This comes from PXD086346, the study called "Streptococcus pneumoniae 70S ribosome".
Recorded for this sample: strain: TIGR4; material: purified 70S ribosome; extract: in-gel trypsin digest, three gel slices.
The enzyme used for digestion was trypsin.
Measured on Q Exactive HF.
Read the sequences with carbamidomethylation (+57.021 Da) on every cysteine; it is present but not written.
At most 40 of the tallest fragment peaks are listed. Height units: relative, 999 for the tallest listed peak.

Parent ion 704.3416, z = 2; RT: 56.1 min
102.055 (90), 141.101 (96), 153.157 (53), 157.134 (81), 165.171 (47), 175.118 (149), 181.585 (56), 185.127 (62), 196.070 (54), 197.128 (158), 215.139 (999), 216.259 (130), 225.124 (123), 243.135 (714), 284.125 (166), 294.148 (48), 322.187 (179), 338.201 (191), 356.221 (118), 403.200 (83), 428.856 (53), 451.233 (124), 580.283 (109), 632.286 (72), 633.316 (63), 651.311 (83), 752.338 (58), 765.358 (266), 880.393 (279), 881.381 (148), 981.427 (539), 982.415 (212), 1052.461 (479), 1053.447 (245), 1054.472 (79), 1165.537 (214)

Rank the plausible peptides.
ELLATDNAEEFR (prob. 0.99)

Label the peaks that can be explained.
{"a1": 102.055, "y1": 175.118, "a2": 215.139, "b2-18": 225.124, "b2": 243.135, "y2": 322.187, "b3": 356.221, "y3": 451.233, "y4": 580.283, "y5": 651.311, "y6": 765.358, "y7": 880.393, "y8": 981.427, "y9": 1052.461, "y10": 1165.537}

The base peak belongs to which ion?
Ion: a2. m/z: 215.139. Corresponds to the first 2 residues (EL), charge 1+, minus CO.

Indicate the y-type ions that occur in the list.
y1, y2, y3, y4, y5, y6, y7, y8, y9 and y10.

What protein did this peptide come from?
Rqc2 homolog RqcH (rqcH, Q8DQ36), residues 300 to 311.

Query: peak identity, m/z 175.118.
m/z 175.118 is assigned as y1, that is, the last residue (R), charge 1+.